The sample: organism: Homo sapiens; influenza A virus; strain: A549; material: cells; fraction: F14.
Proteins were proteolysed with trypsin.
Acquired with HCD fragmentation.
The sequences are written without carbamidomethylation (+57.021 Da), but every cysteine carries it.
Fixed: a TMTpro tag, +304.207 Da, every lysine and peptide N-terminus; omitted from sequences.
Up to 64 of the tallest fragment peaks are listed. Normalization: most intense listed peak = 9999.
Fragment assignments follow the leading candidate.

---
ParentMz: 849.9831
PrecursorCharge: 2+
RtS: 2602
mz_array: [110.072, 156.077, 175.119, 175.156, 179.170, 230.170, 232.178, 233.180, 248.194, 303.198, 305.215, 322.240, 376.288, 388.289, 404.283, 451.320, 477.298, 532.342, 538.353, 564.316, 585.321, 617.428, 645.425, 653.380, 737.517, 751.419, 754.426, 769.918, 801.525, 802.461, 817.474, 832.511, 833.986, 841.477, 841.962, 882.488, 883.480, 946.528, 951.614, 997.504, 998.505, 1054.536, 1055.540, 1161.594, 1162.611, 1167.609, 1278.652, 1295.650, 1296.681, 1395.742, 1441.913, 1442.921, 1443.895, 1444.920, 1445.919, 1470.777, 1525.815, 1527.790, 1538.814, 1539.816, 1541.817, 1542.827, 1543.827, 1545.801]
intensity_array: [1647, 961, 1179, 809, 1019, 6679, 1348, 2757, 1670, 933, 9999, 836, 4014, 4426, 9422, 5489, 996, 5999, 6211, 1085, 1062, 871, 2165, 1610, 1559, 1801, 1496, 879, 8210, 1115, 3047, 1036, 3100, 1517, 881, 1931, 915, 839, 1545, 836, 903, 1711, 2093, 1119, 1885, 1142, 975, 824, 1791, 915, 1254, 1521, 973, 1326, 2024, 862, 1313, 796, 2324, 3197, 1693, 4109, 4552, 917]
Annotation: 451.320 y1, 538.353 y2, 653.380 y3, 754.426 y4, 882.488 y5, 997.504 y6, 1054.536 y7, 1167.609 y8, 404.283 b1, 532.342 b2, 645.425 b3, 817.474 b5, 1278.652 y9-NH3, 376.288 a1, 617.428 a3, 305.215 intact tag, 998.505 y6 iso1, 1055.540 y7 iso1
ID: VQLGDQTDSK, probability 0.99
Mods: only the fixed ones; Elemental formula: C60[13C]14H125N15[15N]4O25; Precursor error: +4.2 ppm; Backbone bonds with an ion: 9 of 9; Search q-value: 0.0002; Taxon: Homo sapiens